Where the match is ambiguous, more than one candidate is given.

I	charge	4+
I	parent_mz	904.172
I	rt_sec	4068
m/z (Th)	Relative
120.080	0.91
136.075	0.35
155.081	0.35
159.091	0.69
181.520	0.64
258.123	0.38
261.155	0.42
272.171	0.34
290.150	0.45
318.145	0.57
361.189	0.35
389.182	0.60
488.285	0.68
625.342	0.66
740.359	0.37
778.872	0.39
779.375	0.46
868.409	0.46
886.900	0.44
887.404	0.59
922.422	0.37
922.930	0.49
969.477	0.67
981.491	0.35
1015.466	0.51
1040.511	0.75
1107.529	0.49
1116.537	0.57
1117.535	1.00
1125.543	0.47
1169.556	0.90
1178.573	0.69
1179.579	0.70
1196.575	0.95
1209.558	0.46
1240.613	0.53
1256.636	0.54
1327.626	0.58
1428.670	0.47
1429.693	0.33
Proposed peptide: AAFQGAGHQLGSAPGYAWASEGATSAEASEQHGGLGGK (99%)
Mods: none | Bond coverage: 18 of 37 | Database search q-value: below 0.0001
Assigned peaks:
120.080,imm F
136.075,imm Y
155.081,int. PG
159.091,imm W
258.123,int. AW
261.155,y3
290.150,b3
318.145,int. PGY
389.182,int. APGY
488.285,y6
625.342,y7
740.359,b8
778.872,y17 2+
779.375,y17 2+ iso1
868.409,b9
886.900,y19 2+
887.404,y19 2+ iso1
922.422,y20 2+
922.930,y20 2+ iso1
969.477,y10
981.491,b10
1015.466,y21 2+
1040.511,y11
1107.529,b12-H2O
1125.543,b12
1169.556,y12
1178.573,b13-H2O
1179.579,b13-H2O iso1
1196.575,b13
1209.558,y25 2+
1327.626,y14
1428.670,y15

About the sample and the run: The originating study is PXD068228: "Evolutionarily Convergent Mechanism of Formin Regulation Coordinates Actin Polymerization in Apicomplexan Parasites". Taxonomy: Toxoplasma gondii ME49. Recorded for this sample: strain: ME49; extract: in-gel tryptic digest. Proteolytic enzyme: trypsin. Which instrument? Orbitrap Eclipse.